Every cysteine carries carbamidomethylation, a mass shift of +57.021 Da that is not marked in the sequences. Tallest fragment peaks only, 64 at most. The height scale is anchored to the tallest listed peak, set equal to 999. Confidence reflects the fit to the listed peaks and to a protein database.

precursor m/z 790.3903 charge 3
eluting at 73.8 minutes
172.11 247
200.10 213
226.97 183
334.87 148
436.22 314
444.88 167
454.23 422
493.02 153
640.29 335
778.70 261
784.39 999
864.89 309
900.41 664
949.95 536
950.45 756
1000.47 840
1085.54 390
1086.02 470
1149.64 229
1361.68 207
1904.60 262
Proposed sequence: QAGLTVAATASREETKDWCFK, probability 90%
PTMs: only the fixed ones | Chemical formula: C102H161N29O34S | Precursor mass error: +0.4 ppm | Cleavages seen: 6 of 20 | From protein: Zinc-type alcohol dehydrogenase-like protein (BATR1942_01760, A0ABM5LU97) | Taxon: Bacillus atrophaeus | Stretches of unproven order: Q1-A2, G3-L4, A8-D17, W18-K21
Assigned peaks: y4 640.29; y14^2 864.89; y15^2 900.41; y16^2 949.95; y17^2 1000.47; y19^2 1085.54; b2 200.10; b5-NH3 454.23; a2 172.11; precursor-H2O^3 784.39; y16^2 M+1 950.45

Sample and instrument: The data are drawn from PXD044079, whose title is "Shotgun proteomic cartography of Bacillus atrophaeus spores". The sample originates from Bacillus atrophaeus ATCC 9372. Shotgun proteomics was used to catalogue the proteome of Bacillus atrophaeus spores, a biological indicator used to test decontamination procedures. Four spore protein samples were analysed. Recorded for this sample: strain: ATCC 9372; material: spores; extract: SDS-PAGE single band, trypsin digest. The enzyme used for digestion was trypsin. Instrument used: Q Exactive HF.